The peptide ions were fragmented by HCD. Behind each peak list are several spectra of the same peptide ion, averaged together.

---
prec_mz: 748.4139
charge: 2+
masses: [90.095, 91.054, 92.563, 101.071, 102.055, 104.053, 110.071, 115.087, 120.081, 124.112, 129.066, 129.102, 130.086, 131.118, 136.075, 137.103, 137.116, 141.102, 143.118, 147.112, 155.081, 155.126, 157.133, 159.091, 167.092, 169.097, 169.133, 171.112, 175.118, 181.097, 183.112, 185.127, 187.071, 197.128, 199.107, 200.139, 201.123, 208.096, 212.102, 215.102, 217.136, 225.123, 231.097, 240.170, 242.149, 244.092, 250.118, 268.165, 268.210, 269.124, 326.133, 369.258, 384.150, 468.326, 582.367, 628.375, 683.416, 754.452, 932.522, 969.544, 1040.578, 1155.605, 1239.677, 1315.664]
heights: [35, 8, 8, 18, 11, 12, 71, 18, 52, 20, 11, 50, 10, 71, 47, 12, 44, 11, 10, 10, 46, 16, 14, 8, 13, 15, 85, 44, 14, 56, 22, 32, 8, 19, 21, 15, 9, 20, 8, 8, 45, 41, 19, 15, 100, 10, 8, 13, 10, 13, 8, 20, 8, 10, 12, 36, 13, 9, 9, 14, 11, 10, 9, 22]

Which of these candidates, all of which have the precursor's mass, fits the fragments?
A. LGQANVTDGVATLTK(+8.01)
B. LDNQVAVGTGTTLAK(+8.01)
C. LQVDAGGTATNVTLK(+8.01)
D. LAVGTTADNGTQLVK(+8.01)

Choice C, LQVDAGGTATNVTLK(+8.01).

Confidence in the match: 0.99
Fragment ions: b2 at 242.149, y1-18 at 137.116, b2-17 at 225.123, y3 at 369.258, imm. Q at 101.071, y1 at 155.126, y10 at 969.544, y6 at 683.416, y5 at 582.367, y11 at 1040.578, y12 at 1155.605, y2 at 268.210, y4 at 468.326, y7 at 754.452